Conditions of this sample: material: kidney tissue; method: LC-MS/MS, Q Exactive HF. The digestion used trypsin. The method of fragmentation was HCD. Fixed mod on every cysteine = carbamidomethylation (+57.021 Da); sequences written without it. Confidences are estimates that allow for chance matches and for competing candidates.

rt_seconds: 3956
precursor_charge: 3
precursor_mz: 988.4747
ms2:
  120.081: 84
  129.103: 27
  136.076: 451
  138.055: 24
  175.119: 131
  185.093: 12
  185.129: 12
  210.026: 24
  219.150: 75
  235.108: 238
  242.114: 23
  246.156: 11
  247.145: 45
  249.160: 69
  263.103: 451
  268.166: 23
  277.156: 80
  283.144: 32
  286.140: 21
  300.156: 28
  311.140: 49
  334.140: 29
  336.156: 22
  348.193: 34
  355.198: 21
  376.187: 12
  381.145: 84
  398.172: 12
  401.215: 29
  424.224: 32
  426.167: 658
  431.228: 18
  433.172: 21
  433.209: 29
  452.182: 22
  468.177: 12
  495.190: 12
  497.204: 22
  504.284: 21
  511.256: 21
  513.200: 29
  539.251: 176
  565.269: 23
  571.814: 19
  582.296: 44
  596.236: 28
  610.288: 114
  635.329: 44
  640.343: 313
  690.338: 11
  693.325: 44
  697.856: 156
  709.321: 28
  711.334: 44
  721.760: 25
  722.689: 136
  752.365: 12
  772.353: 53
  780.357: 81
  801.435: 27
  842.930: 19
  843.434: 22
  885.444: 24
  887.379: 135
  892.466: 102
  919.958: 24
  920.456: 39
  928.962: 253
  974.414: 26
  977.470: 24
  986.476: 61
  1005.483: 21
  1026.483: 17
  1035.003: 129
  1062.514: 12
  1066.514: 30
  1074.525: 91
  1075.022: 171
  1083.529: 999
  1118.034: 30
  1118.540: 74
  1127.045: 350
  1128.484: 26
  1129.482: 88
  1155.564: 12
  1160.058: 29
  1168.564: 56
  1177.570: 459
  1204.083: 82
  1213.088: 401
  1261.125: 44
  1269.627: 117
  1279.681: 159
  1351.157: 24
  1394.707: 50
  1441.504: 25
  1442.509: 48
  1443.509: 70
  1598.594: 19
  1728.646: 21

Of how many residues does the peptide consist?
Residues: 25.

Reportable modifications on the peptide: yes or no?
Modifications to report: none.

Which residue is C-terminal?
Arginine (R)

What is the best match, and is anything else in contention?
DFYLATSPPDSFLDDHHLTRPHPER - 99%

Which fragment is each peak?
mz,ion
120.081,immonium F
136.076,immonium Y
175.119,y(1)
185.093,internal SP
185.129,internal LA
235.108,a(2)
249.160,internal YL-CO
263.103,b(2)
277.156,internal YL
283.144,internal FY-CO
286.140,internal TSP
311.140,internal FY
348.193,internal YLA
376.187,internal FLD
398.172,a(3)
401.215,y(3)
424.224,internal FYL
426.167,b(3)
511.256,a(4)
539.251,b(4)
571.814,y(9) 2+
582.296,a(5)
610.288,b(5)
635.329,y(5)
640.343,y(10) 2+
693.325,b(6)-H2O
697.856,y(11) 2+
711.334,b(6)
780.357,b(7)-H2O
885.444,y(14) 2+
919.958,y(15)-H2O 2+
920.456,y(15)-NH3 2+
928.962,y(15) 2+
977.470,y(16)-H2O 2+
986.476,y(16) 2+
1026.483,y(17)-NH3 2+
1035.003,y(17) 2+
1074.525,y(18)-H2O 2+
1075.022,y(18)-NH3 2+
1083.529,y(18) 2+
1118.034,y(19)-H2O 2+
1118.540,y(19)-NH3 2+
1127.045,y(19) 2+
1168.564,y(20)-H2O 2+
1177.570,y(20) 2+
1204.083,y(21)-H2O 2+
1213.088,y(21) 2+
1261.125,y(22)-NH3 2+
1269.627,y(22) 2+
1279.681,y(10)
1351.157,y(23) 2+
1394.707,y(11)

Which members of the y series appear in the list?
y1, y3, y5, y9, y10, y11, y14, y15, y16, y17, y18, y19, y20, y21, y22 and y23.